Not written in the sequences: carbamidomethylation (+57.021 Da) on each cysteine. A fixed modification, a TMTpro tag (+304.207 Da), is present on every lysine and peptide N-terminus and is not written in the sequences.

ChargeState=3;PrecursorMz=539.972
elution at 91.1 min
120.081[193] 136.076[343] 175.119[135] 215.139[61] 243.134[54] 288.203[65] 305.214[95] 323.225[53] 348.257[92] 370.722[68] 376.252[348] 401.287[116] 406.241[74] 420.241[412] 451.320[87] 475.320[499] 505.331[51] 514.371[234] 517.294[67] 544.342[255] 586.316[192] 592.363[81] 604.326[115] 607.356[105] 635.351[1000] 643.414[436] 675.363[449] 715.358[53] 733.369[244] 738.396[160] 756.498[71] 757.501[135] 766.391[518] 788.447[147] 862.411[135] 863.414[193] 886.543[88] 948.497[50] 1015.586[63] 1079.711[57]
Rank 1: DPSEEIEILLR
P(correct): 0.99
Other possibilities: none close
Modifications: only the fixed ones
Intensity explained: 31%
Bond coverage: 10 of 10
Residues the ladder does not order: none
Fragment matches:
- y1, 175.12
- y2, 288.20
- tag ion, 305.21
- y3, 401.29
- b1, 420.24
- y4, 514.37
- b2, 517.29
- b3-H2O, 586.32
- b3, 604.33
- y5, 643.41
- b4-H2O, 715.36
- b4, 733.37
- y6, 756.50
- b5, 862.41

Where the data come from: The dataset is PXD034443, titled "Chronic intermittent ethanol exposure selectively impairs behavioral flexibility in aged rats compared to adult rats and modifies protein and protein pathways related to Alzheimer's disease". The sample was taken from Rattus norvegicus. Experimental condition: material: hippocampus; time: aged (70 weeks old at start); tmt mix: ethanol gavage and water gavage rats; fraction: 14. The sample was digested using trypsin. Mass spectrometer used: Q Exactive HF.